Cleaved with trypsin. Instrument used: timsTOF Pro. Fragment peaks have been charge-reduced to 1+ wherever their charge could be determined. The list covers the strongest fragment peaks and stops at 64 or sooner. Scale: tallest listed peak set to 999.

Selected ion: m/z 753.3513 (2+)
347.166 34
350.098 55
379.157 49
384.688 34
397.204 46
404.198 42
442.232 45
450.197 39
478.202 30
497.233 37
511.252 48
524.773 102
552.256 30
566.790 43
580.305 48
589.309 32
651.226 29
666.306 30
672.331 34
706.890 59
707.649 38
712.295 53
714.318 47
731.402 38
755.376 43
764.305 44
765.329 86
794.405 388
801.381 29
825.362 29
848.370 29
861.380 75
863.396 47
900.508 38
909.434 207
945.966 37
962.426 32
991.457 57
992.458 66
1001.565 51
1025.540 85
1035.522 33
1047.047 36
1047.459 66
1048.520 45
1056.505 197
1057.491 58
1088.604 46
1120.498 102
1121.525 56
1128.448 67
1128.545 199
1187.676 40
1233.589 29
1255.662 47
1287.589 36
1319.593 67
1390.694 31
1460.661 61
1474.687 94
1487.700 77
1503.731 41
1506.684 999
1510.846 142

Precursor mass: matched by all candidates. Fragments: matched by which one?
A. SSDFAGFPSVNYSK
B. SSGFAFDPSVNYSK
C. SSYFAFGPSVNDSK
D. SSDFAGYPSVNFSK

Answer B: SSGFAFDPSVNYSK.

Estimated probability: 99%
Annotation: b4 = 379.157; y3 = 397.204; b5 = 450.197; y4 = 511.252; y12++ = 666.306; b7 = 712.295; y7 = 794.405; y8 = 909.434; y9 = 1056.505